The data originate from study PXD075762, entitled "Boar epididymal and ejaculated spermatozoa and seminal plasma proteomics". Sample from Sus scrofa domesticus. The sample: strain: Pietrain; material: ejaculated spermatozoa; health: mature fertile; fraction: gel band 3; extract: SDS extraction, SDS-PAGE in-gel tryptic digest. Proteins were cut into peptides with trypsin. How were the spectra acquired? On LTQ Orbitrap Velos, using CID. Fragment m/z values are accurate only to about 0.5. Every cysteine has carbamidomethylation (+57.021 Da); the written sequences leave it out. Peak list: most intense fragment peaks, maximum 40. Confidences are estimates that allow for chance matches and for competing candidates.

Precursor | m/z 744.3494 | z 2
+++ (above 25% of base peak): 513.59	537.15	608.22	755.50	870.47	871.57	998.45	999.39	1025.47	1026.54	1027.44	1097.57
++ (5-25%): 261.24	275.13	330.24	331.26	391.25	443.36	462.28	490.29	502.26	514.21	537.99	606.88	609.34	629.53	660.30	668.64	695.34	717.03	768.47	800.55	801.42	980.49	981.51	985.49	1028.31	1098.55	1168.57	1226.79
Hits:
1. YGVAVQDFAGSW[+31.9898]R (0.85)
2. other (0.15)
Modifications: dioxidation on W12
Formula: C67H94N18O21
Mass error: +0.1 ppm
Share of listed intensity explained: 51%
Cleavages seen: 7 of 12
From protein: Calmin (CLMN, A0A8D1V7X1)
Neutral mass: 1486.684 Da
Residues the ladder does not order: Y1-V3, G10-R13
Fragment annotation: 391.25 is b4, 462.28 is a5 or y3-H2O, 490.29 is b5, 537.15 is y4, 537.99 is y4+i, 608.22 is y5, 609.34 is y5+i, 755.50 is y6, 870.47 is y7, 871.57 is y7+i, 980.49 is y8-H2O or a10, 981.51 is y8-NH3, 998.45 is y8, 999.39 is y8+i, 1097.57 is y9, 1098.55 is y9+i, 1168.57 is y10